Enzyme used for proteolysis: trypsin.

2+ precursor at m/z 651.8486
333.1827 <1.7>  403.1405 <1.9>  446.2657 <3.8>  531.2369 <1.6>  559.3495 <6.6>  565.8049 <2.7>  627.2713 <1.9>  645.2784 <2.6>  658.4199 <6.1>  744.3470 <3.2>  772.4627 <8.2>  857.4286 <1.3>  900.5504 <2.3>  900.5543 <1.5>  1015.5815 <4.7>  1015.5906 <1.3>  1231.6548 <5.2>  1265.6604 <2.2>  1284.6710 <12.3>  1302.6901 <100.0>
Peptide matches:
1) ATDDKNVILSAR | 99%
Modified residues: none | Precursor mass error: -8.7 ppm | Intensity explained: 87% | Observed mass: 1301.683 Da | Peptide ends: one end was not made by the enzyme | Order not fixed by the main ion series: S10-R12
Interpreted peaks:
y3 +SAR	333.1827
y4 +L	446.2657
y5 +I	559.3495
y6 +V	658.4199
y7 +N	772.4627
y8 +K	900.5543
y9 +D	1015.5906
y10^2 +D	565.8049
y11 +T	1231.6548
b4	403.1405
b5 +K	531.2369
b6 +N	645.2784
b7 +V	744.3470
b8 +I	857.4286
b6-H2O	627.2713
p	1302.6901